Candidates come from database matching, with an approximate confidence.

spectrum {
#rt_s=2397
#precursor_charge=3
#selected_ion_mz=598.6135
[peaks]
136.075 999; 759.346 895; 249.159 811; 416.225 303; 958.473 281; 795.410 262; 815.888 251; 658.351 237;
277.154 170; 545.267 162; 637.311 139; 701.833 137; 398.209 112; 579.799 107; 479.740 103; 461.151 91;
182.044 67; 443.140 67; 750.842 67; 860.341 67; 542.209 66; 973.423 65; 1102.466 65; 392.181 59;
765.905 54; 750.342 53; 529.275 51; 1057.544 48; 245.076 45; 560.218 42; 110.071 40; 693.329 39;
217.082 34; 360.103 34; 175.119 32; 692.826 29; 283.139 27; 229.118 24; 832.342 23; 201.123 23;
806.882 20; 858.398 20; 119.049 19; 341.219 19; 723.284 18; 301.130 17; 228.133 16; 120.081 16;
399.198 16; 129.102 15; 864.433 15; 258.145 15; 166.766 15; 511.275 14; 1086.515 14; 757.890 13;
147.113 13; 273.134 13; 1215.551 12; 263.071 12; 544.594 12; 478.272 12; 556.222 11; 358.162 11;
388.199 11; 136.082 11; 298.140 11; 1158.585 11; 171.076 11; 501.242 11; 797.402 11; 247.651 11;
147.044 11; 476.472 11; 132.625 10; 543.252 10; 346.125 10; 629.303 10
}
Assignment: YLDEDTVYHLQ[Deamidated]PSGR
ID confidence: almost certain
Other candidates: n/a
Chemical formula: C79H116N20O28; Matched intensity: 86%; Bonds covered: 12 of 14; Source protein: S-adenosylmethionine synthase isoform type-1 (MAT1A, Q00266)
What each peak is: 110.07 is H immonium | 136.08 is Y immonium | 175.12 is y1 | 201.12 is int. TV | 217.08 is int. DT | 229.12 is int. LD | 245.08 is int. DE | 249.16 is a2 | 273.13 is y5^2+ | 277.15 is b2 | 301.13 is int. YH | 346.13 is int. EDT | 358.16 is int. LDE | 360.10 is int. DED | 392.18 is b3 | 398.21 is y7^2+ | 399.20 is y4-17 | 416.23 is y4 | 461.15 is int. DEDT | 479.74 is y8^2+ | 501.24 is int. TVYH | 529.28 is y9^2+ | 543.25 is int. YHLQ[Deamidated] | 545.27 is y5 | 579.80 is y10^2+ | 637.31 is y11^2+ | 658.35 is y6 | 692.83 is y12-18^2+ | 693.33 is y12-18^2+ iso1 | 701.83 is y12^2+ | 750.34 is y13-18^2+ | 750.84 is y13-18^2+ iso1 | 759.35 is y13^2+ | 795.41 is y7 | 806.88 is y14-18^2+ | 815.89 is y14^2+ | 958.47 is y8 | 1057.54 is y9 | 1158.59 is y10

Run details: The sample was prepared from Homo sapiens. Enzyme: trypsin. Fragmentation: HCD.